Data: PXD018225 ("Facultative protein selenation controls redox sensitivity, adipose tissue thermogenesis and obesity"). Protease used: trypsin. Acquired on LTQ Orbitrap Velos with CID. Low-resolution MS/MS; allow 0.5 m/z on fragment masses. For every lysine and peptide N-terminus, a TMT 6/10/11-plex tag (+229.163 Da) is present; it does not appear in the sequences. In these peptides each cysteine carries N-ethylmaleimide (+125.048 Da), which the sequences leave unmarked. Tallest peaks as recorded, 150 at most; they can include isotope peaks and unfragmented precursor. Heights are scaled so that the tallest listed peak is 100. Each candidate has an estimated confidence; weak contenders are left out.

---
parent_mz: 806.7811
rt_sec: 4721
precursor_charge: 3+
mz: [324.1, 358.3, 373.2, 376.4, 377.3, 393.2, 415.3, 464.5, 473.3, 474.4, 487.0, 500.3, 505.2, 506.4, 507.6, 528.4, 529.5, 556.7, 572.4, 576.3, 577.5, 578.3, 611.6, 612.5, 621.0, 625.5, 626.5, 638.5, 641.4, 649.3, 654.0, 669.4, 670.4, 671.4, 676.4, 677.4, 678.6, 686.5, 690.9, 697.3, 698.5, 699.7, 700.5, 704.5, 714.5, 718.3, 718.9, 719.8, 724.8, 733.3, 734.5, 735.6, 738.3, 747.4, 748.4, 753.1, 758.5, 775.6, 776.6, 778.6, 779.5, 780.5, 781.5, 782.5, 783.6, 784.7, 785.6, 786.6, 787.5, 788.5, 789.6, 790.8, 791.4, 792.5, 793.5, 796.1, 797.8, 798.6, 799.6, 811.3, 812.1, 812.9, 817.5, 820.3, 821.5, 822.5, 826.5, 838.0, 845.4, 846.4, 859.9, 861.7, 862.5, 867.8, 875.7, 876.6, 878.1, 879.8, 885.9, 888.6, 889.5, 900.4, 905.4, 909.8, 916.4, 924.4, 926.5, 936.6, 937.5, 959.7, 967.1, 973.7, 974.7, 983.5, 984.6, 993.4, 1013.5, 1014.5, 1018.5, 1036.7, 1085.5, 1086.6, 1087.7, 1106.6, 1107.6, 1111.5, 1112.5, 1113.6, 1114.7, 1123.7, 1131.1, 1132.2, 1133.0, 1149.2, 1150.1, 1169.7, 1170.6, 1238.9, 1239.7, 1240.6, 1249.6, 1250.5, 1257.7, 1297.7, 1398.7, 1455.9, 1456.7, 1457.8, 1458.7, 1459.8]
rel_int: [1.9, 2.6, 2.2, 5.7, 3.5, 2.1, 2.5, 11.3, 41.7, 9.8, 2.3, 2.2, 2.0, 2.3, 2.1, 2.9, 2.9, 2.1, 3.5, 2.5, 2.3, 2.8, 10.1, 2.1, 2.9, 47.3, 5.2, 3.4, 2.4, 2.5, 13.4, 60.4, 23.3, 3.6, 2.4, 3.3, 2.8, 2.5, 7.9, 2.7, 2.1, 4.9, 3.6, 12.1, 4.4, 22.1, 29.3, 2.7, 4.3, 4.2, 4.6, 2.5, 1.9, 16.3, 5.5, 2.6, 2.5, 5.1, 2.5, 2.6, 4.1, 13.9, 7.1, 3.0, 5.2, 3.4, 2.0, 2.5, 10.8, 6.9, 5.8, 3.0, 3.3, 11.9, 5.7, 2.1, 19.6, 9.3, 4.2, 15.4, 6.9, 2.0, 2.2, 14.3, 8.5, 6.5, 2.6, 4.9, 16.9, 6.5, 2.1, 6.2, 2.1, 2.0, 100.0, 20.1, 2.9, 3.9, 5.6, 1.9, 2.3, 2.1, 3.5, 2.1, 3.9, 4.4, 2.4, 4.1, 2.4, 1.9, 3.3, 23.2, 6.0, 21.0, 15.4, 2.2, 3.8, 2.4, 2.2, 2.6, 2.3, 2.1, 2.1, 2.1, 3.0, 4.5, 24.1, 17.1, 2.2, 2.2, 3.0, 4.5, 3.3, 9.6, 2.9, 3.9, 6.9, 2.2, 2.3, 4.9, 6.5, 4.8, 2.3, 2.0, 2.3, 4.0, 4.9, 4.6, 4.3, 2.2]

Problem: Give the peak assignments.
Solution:
- 473.3: y2
- 572.4: y3
- 669.4: y4
- 983.5: y6
- 1169.7: y7
- 654.0: y8(2+)
- 787.5: y11(2+)
- 845.4: b5
- 1013.5: b7
- 1112.5: b8
- 1249.6: b9
- 625.5: b9(2+)
- 718.3: b10(2+)
- 811.3: b11(2+)
- 875.7: b12(2+)
- 973.7: b14(2+)
- 780.5: y5-NH3
- 474.4: y2 M+1
- 670.4: y4 M+1
- 781.5: y5-NH3 M+1
- 846.4: b5 M+1
- 984.6: y6 M+1
- 1014.5: b7 M+1
- 1113.6: b8 M+1
- 1250.5: b9 M+1

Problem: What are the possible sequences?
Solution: QENLMPAVHWWQPVPK 99%

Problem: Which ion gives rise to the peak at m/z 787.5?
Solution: What appears at m/z 787.5 is y11(2+), namely the last 11 residues (PAVHWWQPVPK), charge 2+.

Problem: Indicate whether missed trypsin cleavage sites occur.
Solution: Zero.